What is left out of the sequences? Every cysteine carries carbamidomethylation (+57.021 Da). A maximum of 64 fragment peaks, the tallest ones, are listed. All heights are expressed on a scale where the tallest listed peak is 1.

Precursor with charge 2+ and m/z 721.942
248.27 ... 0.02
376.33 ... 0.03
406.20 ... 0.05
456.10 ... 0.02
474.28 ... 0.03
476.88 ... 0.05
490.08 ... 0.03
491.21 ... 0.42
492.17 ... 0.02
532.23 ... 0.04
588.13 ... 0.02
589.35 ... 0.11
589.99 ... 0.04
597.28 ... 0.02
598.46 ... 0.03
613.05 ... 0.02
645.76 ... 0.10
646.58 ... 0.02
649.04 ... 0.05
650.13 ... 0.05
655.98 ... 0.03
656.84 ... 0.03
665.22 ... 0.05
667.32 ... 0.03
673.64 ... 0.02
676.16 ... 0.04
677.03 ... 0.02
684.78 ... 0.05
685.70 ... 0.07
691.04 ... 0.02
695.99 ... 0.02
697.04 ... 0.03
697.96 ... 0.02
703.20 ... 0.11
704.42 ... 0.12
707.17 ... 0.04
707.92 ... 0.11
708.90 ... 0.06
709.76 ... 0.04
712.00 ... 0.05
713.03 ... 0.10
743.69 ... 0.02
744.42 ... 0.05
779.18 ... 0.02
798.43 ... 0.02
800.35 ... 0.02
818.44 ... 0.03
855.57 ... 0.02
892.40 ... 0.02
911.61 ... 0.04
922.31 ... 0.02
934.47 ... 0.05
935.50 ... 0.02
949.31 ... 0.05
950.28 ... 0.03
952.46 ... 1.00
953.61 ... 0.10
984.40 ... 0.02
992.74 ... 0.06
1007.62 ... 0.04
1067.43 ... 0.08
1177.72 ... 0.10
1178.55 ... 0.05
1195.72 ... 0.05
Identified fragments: 532.23 y4 | 855.57 y7 +PII | 952.46 y8 +P | 1195.72 y10 +QD | 376.33 b3 +LK(+6.02)Q | 491.21 b4 +D | 798.43 b7 +PPI | 911.61 b8 +I | 1177.72 b10 +HE | 474.28 b4-NH3 | 589.35 b10²⁺ or y10-H2O²⁺ | 645.76 y5 or b11²⁺ | 713.03 p-H2O²⁺ | 492.17 b4 13C | 953.61 y8 13C | 1178.55 b10 13C
Peptide matches:
1. LK(+6.02)QDPPIIHELK(+6.02) (0.99)
Mods: a heavy SILAC label on K2 and a heavy SILAC label on K12
Elemental formula: C54[13C]12H111N17O18
Bond coverage: 7 of 11
Taxon: Mus musculus
Order taken from the database: L1-K2, P6-I7, H9-E10, L11-K12

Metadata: The sample comes from Mus musculus. Proteins were subjected to digestion with trypsin. Recorded on LTQ Orbitrap. Low-resolution MS/MS; allow 0.5 m/z on fragment masses.